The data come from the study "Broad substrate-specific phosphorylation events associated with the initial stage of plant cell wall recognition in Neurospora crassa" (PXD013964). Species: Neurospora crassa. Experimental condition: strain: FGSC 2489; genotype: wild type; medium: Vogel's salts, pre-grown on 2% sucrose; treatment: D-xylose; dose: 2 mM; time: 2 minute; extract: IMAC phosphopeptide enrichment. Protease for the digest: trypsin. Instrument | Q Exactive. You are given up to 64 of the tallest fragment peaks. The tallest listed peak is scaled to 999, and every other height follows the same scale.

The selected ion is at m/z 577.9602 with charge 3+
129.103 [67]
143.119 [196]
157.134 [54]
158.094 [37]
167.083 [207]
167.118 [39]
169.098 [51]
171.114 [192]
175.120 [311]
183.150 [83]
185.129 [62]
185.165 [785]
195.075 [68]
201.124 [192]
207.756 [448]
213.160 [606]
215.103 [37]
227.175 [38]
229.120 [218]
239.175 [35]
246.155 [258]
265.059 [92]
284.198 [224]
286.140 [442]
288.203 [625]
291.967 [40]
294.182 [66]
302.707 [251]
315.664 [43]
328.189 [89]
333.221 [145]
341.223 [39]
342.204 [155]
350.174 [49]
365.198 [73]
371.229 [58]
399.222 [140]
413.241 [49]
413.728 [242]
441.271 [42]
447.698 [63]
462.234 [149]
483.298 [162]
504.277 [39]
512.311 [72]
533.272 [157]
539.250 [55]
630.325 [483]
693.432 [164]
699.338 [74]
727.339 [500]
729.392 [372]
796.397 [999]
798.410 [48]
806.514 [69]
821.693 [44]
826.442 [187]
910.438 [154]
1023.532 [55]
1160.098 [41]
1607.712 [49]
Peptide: VLAVDLLNPS(ph)PASEAR
Assignment confidence: near certain, 99%
Mods: phosphorylation on S10
Molecular formula: C72H123N20O27P
Precursor error: -0.9 ppm
Matched intensity: 59%
Protein match: Small ribosomal subunit protein eS27 (crp-6, Q7RVN2)
Residues: 2-17
Neutral mass: 1730.859 Da
Order taken from the database: V1-L2, V4-N8, P9-S10, S13-E14
Ions assigned:
int AV-CO: 143.119
int LA-CO: 157.134
y1-NH3: 158.094
int PA: 169.098
int AV: 171.114
y1: 175.120
int LA: 185.129
a2: 185.165
int DL-CO: 201.124
b2: 213.160
int VD: 215.103
int LL: 227.175
int DL: 229.120
y2: 246.155
int PS(ph): 265.059
b3: 284.198
int AVD: 286.140
y6²⁺: 315.664
int VDL: 328.189
int LLN: 341.223
int DLL: 342.204
y7-H3PO4²⁺: 350.174
int VDLL: 441.271
y8²⁺: 447.698
y4: 462.234
y5: 533.272
y6: 630.325
y7-H3PO4: 699.338
y8-H3PO4: 796.397
y9-H3PO4: 910.438
y10-H3PO4: 1023.532